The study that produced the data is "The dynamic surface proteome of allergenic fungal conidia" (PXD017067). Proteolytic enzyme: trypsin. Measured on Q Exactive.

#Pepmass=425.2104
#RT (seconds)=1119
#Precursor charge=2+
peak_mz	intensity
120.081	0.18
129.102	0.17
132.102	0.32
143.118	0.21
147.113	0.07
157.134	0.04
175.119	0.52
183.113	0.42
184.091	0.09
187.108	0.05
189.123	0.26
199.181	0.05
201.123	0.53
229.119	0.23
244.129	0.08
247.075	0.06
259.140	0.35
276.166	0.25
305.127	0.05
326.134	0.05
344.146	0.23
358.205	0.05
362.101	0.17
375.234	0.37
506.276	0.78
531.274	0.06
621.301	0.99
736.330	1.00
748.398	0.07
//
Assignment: LDDMVTR [99%]
Monoisotopic mass: 848.4062 Da
Mass error: +0.1 ppm
Explained intensity: 73%
Bonds covered: 6 of 6
Observed mass: 848.406 Da
Residues the ladder does not order: none
Peak labels:
  175.119 y1
  201.123 a2
  229.119 b2
  247.075 internal-DM
  259.140 y2-NH3
  276.166 y2
  326.134 b3-H2O
  344.146 b3
  358.205 y3-NH3
  362.101 internal-DDM
  375.234 y3
  506.276 y4
  621.301 y5
  736.330 y6